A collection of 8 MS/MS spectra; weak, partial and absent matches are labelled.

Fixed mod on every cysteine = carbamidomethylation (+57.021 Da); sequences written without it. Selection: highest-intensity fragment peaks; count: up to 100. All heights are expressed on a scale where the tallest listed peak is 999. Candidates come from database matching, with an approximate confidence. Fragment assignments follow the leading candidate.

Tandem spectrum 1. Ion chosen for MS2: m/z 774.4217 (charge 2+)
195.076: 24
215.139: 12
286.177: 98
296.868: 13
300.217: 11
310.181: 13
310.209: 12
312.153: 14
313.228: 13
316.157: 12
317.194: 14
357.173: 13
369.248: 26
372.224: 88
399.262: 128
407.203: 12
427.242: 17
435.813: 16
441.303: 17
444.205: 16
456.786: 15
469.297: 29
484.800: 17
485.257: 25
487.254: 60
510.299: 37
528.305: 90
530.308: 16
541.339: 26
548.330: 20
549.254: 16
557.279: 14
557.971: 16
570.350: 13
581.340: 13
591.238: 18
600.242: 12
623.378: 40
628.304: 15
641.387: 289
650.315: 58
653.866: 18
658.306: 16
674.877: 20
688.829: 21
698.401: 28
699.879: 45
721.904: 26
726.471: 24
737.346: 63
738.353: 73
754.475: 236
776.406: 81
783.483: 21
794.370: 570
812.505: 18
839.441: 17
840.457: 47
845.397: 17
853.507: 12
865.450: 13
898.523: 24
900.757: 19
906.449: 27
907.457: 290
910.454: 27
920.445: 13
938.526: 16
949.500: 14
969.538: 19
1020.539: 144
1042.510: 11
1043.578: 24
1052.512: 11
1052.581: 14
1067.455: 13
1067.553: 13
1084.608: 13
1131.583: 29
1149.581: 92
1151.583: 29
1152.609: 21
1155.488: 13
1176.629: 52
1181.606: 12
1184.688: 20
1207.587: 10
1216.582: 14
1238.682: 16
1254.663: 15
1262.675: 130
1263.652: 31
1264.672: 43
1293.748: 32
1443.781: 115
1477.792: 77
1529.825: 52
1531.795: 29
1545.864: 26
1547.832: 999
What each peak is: y3 = 372.224, y4 = 487.254, y5 = 650.315, y6 = 737.346, y7 = 794.370, y8 = 907.457, y9 = 1020.539, y10 = 1149.581, y11 = 1262.675, b2 = 286.177, b3 = 399.262, b4 = 528.305, b5 = 641.387, b6 = 754.475, b8 = 898.523, b10 = 1176.629, y10-18 = 1131.583, b4-18 = 510.299, b5-18 = 623.378, b9-18 = 1043.578, prec = 1547.832, int. K(hib)IEL = 570.350
Likeliest peptide: AK(hib)IELLGSYDPQK 0.90

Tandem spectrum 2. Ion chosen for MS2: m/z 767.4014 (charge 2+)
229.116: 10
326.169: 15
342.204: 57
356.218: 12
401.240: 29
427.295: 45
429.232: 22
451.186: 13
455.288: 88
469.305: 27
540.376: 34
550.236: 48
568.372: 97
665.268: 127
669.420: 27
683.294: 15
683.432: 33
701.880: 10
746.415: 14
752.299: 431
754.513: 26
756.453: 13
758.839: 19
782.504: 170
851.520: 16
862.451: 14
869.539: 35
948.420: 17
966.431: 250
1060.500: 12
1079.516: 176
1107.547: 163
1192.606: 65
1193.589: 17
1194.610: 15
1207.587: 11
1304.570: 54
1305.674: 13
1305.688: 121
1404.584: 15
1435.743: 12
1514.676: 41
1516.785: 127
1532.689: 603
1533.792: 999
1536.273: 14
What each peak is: y4 = 550.236, y5 = 665.268, y6 = 752.299, y7 = 966.431, y8 = 1079.516, y9 = 1192.606, y10 = 1305.688, b2 = 229.116, b3 = 342.204, b4 = 455.288, b5 = 568.372, b6 = 782.504, b7 = 869.539, y7-18 = 948.420, b7-18 = 851.520, a4 = 427.295, a5 = 540.376, a6 = 754.513, prec = 1533.792, int. ELL = 356.218, int. ELLL = 469.305
Likeliest peptide: VELLLK(hib)SDSQCR 0.90

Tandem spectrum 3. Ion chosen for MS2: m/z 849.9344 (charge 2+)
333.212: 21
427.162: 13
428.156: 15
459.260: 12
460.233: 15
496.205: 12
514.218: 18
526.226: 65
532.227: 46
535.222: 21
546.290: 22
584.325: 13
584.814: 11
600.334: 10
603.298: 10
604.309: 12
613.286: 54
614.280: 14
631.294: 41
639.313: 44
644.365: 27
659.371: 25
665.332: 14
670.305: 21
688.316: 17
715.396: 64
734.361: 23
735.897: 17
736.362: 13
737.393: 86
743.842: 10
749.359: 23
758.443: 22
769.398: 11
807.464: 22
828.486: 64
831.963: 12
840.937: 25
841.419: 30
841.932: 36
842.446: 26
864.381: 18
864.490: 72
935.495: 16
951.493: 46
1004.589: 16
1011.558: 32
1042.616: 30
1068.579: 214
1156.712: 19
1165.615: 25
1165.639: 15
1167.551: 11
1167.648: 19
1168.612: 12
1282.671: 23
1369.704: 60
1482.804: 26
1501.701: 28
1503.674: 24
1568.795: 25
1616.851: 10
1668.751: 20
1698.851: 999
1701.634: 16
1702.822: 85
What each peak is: y3 = 333.212, y6 = 807.464, y7 = 864.490, y8 = 1011.558, y9 = 1068.579, y10 = 1167.648, y10(2+) = 584.325, y11 = 1282.671, y12 = 1369.704, y13 = 1482.804, b5 = 532.227, b6 = 631.294, b7 = 688.316, b5-18 = 514.218, b6-18 = 613.286, b7-18 = 670.305, a6 = 603.298, prec-18(2+) = 840.937, prec-17(2+) = 841.419
Likeliest peptide: ESISDVGFGM(ox)LK(hib)SVK 0.85 / something unlisted 0.15

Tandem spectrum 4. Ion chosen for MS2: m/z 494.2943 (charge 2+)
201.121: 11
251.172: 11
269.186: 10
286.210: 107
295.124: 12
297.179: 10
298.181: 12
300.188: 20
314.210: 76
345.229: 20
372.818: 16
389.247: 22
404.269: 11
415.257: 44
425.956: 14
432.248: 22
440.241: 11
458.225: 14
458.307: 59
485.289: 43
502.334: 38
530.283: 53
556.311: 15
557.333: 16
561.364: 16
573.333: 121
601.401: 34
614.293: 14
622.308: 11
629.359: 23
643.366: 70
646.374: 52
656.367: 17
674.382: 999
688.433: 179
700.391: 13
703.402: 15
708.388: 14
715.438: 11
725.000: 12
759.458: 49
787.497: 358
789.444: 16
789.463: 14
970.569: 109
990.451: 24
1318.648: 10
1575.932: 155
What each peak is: y3 = 345.229, y4 = 458.307, y5 = 573.333, y6 = 674.382, b2 = 314.210, b3 = 415.257, b4 = 530.283, b5 = 643.366, b6 = 700.391, y5-17 = 556.311, y6-18 = 656.367, b2-17 = 297.179, a2 = 286.210, prec-18(2+) = 485.289
Likeliest peptide: K(lac)LTDIGIR 0.90

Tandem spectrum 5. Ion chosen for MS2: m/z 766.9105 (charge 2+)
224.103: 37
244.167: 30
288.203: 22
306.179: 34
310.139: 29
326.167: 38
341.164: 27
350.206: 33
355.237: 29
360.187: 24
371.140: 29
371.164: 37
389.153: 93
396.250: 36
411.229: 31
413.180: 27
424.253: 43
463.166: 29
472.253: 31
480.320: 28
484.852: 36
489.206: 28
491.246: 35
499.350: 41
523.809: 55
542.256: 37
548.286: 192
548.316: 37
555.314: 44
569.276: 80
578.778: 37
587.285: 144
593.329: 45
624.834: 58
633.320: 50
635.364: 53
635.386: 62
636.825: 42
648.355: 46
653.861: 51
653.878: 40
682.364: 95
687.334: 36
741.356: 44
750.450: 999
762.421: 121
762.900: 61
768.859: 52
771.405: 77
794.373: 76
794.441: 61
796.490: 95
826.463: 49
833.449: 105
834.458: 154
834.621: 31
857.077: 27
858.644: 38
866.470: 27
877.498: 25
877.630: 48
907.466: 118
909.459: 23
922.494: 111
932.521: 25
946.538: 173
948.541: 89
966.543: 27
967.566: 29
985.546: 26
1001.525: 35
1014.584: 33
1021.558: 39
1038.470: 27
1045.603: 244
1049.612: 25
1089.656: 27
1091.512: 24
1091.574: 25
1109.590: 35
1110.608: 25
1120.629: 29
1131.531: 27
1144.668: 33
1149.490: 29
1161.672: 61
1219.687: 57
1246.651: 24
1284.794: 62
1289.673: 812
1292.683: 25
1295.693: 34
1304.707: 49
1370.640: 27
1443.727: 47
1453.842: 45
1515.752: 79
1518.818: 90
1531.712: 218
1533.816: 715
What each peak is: y2 = 288.203, y4 = 548.286, y5 = 762.421, y6 = 833.449, y7 = 946.538, y8 = 1045.603, y9 = 1144.668, y10 = 1304.707, b3 = 389.153, b5 = 587.285, b7 = 771.405, b8 = 985.546, b3-18 = 371.140, b5-18 = 569.276, b6-18 = 682.364
Likeliest peptide: EVCVVLAK(hib)EMIR 0.90

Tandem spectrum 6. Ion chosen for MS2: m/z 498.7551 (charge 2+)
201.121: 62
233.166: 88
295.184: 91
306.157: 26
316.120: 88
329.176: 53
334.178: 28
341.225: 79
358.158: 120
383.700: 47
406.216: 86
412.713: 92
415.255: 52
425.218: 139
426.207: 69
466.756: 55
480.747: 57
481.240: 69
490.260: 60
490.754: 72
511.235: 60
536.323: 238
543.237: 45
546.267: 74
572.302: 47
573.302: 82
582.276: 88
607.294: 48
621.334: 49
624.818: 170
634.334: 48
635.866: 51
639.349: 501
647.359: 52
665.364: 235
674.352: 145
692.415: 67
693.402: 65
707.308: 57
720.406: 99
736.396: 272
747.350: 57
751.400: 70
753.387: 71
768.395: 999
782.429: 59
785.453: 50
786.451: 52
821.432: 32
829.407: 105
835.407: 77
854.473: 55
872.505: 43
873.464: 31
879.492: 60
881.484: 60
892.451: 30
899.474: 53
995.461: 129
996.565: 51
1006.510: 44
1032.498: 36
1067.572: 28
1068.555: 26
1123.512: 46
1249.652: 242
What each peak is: y3 = 425.218, y4 = 639.349, y5 = 768.395, y6 = 881.484, b3 = 358.158, b4 = 572.302, a2 = 201.121
Likeliest peptide: DLEK(hib)MFK 0.90

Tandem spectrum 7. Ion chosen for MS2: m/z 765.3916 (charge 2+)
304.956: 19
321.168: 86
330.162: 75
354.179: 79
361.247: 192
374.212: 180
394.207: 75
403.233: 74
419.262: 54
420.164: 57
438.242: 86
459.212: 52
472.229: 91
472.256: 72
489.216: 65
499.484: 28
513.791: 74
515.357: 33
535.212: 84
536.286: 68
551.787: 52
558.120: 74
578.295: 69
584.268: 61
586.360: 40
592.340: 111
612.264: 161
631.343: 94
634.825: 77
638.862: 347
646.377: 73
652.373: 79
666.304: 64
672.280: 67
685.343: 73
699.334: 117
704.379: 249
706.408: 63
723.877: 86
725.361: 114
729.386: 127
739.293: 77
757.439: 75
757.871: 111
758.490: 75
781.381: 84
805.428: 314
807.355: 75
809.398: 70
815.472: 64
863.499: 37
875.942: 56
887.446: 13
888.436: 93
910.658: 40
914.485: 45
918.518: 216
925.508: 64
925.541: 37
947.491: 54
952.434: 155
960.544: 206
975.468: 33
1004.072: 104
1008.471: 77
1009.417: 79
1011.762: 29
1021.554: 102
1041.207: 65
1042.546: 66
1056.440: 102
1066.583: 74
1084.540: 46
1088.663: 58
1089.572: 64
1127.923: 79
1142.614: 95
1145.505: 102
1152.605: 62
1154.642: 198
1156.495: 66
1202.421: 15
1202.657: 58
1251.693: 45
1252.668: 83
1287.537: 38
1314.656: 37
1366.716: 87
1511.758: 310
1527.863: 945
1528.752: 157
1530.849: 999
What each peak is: y2 = 361.247, y5 = 704.379, y6 = 805.428, y7 = 918.518, y9 = 1152.605, y10 = 1251.693, y11 = 1366.716, b5 = 612.264, b6 = 725.361, y6-18(2+) = 394.207
Likeliest peptide: YDVSFITDEVK(hib)K 0.70 / YDVSFITDEVKK(hib) 0.15
Too few site-determining ions to place the modification firmly.

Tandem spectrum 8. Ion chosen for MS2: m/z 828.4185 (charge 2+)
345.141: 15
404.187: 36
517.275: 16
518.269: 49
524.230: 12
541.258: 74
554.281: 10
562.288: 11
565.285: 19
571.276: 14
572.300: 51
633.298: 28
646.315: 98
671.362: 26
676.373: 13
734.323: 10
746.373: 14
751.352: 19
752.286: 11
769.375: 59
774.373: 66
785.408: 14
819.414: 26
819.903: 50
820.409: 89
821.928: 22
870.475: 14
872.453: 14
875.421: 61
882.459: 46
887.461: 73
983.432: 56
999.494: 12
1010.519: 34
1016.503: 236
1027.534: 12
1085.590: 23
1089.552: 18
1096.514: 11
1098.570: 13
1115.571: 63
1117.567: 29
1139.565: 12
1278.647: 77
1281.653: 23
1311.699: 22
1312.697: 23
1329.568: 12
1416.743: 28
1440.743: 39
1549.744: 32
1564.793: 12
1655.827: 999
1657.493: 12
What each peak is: y3 = 404.187, y4 = 517.275, y5 = 646.315, y8 = 1098.570, b7 = 1010.519, b8 = 1139.565, b4-17 = 541.258, prec-18(2+) = 819.414, prec-17(2+) = 819.903, prec = 1655.827, prec-17(2+)+i = 820.409
Likeliest peptide: ICRQHTK(hib)EINDR 0.40 / something unlisted 0.60

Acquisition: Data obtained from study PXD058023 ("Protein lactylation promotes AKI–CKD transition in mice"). The sample is from Mus musculus. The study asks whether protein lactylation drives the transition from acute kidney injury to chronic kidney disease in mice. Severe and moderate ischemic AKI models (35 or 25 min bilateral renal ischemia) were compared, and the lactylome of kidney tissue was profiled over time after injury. Proteins were subjected to digestion with trypsin. MS/MS acquired on timsTOF Pro. Note that fragments of known charge are reported as if singly charged.